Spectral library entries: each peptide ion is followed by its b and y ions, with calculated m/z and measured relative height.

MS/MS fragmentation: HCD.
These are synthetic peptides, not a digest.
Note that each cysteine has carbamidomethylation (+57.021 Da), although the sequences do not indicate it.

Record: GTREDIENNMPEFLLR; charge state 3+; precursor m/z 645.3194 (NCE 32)
158.09 (100) <b3++>
175.12 (1500) <y1+>
288.20 (300) <y2+>
387.73 (1400) <y6++>
401.29 (200) <y3+>
458.21 (300) <b8++>
515.23 (500) <b9++>
548.36 (1300) <y4+>
559.25 (900) <b5+>
580.75 (500) <b10++>
672.33 (900) <b6+>
677.40 (1000) <y5+>
774.45 (10000) <y6+>
801.37 (1300) <b7+>
905.49 (500) <y7+>
915.42 (1100) <b8+>
1019.53 (200) <y8+>
1029.46 (2100) <b9+>
1160.50 (400) <b10+>

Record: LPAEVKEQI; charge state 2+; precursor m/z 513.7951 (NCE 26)
132.10 (200) <y1+>
211.14 (700) <b2+>
282.18 (200) <b3+>
411.22 (300) <b4+>
448.25 (500) <b8++>
457.25 (10000) <y8++>
510.29 (200) <b5+>
517.30 (400) <y4+>
616.37 (500) <y5+>
745.41 (700) <y6+>
767.43 (100) <b7+>
816.45 (1899) <y7+>
895.49 (200) <b8+>
913.50 (800) <y8+>

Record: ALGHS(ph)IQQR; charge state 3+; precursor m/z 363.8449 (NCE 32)
175.12 (4900) <y1+>
185.13 (1000) <b2+>
242.15 (300) <b3+>
303.18 (3701) <y2+>
379.21 (200) <b4+>
424.69 (3000) <y6++>
431.24 (4500) <y3+>
453.20 (3101) <y7++>
509.75 (600) <y8++>
544.32 (10000) <y4+>
711.32 (2300) <y5+>

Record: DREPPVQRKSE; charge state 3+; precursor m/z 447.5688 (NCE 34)
148.06 (3899) <y1+>
235.09 (1100) <y2+>
249.62 (3201) <b4++>
272.14 (1000) <b2+>
298.15 (1600) <b5++>
324.18 (700) <y5++>
401.18 (7402) <b3+>
422.24 (600) <y7++>
470.76 (3101) <y8++>
489.76 (700) <b8++>
498.23 (10000) <b4+>
519.29 (1500) <y4+>
553.81 (3000) <b9++>
597.32 (1600) <b10++>
647.35 (7202) <y5+>
694.35 (1000) <b6+>
746.42 (2000) <y6+>
843.47 (1200) <y7+>

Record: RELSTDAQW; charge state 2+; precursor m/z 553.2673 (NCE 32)
205.10 (3899) <y1+>
286.15 (200) <b2+>
333.16 (300) <y2+>
351.67 (400) <b6++>
387.19 (100) <b7++>
399.24 (700) <b3+>
486.27 (800) <b4+>
587.31 (800) <b5+>
702.34 (10000) <b6+>
773.38 (4500) <b7+>
901.44 (7500) <b8+>

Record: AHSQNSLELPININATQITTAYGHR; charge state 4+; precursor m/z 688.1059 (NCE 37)
175.12 (2900) <y1+>
209.10 (3201) <b2+>
266.63 (200) <y4++>
269.62 (200) <b5++>
296.14 (800) <b3+>
302.15 (200) <y5++>
312.18 (900) <y2+>
313.14 (1700) <b6++>
352.68 (300) <y6++>
369.20 (3501) <y3+>
369.68 (400) <b7++>
403.20 (400) <y7++>
424.19 (1300) <b4+>
434.20 (600) <b8++>
459.74 (200) <y8++>
490.74 (100) <b9++>
532.26 (4199) <y4+>
538.24 (2400) <b5+>
574.30 (400) <y10++>
603.30 (3899) <y5+>
609.81 (200) <y11++>
625.27 (4800) <b6+>
666.84 (500) <y12++>
704.35 (5200) <y6+>
723.38 (400) <y13++>
738.35 (3601) <b7+>
780.40 (500) <y14++>
805.40 (10000) <y7+>
867.40 (10000) <b8+>
885.47 (1000) <y16++>
918.48 (4700) <y8+>
942.01 (200) <y17++>
980.48 (2700) <b9+>
1046.54 (3201) <y9+>
1147.59 (3301) <y10+>
1190.62 (200) <b11+>
1218.62 (2300) <y11+>
1219.62 (1300) <b23++>
1332.67 (3701) <y12+>
1445.75 (800) <y13+>
1559.79 (800) <y14+>
1672.88 (200) <y15+>

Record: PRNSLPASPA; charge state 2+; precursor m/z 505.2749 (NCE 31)
187.11 (10000) <y2+>
254.16 (100) <b2+>
274.14 (1200) <y3+>
284.66 (200) <b5++>
333.19 (500) <b6++>
368.71 (100) <b7++>
412.22 (200) <b8++>
442.23 (400) <y5+>
455.24 (200) <b4+>
568.32 (2400) <b5+>
665.37 (100) <b6+>
736.41 (1899) <b7+>
823.44 (4399) <b8+>

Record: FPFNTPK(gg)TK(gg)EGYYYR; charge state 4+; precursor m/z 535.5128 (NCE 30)
175.12 (1600) <y1+>
245.13 (2800) <b2+>
251.13 (700) <y3++>
332.66 (400) <y4++>
338.18 (4099) <y2+>
392.20 (800) <b3+>
473.57 (800) <b10+++>
473.74 (300) <b7++>
492.58 (1200) <b11+++>
501.25 (10000) <y3+>
506.24 (1500) <b4+>
511.59 (600) <y10+++>
546.76 (1500) <y7++>
597.28 (2100) <y8++>
664.31 (2400) <y4+>
664.66 (2000) <y14+++>
709.86 (2500) <b10++>
718.35 (1400) <y9++>
721.33 (6201) <y5+>
738.37 (1700) <b11++>
766.88 (6299) <y10++>
817.40 (1500) <y11++>
850.37 (2800) <y6+>
874.42 (700) <y12++>
947.96 (400) <y13++>
1092.51 (400) <y7+>
1193.56 (600) <y8+>